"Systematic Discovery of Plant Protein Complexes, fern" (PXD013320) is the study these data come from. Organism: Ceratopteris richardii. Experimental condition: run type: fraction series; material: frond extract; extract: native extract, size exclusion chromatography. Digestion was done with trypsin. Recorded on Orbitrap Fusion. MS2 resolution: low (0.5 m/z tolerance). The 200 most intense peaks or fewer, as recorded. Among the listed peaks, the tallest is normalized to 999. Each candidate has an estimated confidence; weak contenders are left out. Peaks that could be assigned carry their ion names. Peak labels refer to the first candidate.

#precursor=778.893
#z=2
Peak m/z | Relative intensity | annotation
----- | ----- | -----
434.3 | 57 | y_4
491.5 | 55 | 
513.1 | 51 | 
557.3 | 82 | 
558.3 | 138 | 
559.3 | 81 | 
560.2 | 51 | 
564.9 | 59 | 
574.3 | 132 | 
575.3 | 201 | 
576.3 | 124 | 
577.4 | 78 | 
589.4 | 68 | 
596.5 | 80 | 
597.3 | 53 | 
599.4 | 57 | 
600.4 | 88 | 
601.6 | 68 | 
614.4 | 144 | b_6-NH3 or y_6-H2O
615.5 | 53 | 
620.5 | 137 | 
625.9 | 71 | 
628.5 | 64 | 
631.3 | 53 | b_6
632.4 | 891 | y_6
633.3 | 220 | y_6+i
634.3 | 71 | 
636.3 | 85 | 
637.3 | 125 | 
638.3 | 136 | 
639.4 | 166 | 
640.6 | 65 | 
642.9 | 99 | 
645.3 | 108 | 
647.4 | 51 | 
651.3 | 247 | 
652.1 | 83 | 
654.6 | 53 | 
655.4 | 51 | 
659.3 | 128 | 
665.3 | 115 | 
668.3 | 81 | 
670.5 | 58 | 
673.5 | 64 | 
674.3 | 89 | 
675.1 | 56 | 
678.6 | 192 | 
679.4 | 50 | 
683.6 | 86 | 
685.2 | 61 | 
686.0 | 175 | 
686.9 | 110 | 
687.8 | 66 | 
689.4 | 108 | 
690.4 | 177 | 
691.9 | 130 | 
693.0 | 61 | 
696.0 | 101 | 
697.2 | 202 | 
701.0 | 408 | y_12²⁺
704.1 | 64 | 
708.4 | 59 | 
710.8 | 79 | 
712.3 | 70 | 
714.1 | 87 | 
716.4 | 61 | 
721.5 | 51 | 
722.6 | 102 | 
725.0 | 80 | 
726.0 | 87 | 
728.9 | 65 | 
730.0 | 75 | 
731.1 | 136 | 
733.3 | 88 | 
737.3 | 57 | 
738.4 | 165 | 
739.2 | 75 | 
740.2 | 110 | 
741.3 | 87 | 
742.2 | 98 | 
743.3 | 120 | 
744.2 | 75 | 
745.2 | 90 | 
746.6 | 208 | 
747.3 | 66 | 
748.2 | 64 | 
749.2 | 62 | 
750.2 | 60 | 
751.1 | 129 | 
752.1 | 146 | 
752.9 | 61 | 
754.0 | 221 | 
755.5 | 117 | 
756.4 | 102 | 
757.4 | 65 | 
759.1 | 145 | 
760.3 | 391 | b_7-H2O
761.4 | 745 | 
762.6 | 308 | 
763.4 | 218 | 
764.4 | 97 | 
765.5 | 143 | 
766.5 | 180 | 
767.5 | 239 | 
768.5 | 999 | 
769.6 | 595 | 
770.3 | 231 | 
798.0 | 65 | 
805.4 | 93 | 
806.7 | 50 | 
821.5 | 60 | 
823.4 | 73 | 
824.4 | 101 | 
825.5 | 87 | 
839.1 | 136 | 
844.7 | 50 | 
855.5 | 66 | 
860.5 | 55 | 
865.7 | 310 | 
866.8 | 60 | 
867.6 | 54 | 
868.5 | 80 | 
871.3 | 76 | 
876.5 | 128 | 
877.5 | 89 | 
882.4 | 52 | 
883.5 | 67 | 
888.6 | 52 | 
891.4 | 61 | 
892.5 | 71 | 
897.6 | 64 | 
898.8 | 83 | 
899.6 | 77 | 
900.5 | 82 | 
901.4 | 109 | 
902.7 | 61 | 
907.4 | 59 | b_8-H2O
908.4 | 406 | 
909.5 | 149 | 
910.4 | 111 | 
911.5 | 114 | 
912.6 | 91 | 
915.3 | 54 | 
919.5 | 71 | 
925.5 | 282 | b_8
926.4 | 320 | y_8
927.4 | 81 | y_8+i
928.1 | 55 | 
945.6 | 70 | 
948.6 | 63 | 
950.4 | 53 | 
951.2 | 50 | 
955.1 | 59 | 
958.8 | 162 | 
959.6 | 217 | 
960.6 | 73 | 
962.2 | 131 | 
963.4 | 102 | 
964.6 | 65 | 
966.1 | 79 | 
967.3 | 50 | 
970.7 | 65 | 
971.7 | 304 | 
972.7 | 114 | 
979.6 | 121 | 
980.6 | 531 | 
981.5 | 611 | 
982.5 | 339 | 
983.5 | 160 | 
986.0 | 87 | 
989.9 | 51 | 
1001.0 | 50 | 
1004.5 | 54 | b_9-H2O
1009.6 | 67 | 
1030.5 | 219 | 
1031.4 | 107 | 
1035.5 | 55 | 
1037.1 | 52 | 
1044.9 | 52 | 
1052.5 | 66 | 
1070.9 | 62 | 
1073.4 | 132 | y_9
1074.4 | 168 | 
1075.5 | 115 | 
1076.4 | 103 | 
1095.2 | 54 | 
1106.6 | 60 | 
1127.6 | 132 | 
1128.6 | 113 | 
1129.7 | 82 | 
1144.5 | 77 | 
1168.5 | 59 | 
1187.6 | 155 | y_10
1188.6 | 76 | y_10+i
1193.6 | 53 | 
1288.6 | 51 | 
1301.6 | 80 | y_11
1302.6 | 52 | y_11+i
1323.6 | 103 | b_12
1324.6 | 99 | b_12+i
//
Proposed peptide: GVVNNM(ox)FFPTTVSK (confidence 99%)
Mods: oxidation on M6 | Calculated mass: 1555.7705 Da | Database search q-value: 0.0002 | Taxon: Ceratopteris richardii | Observed mass: 1555.771 Da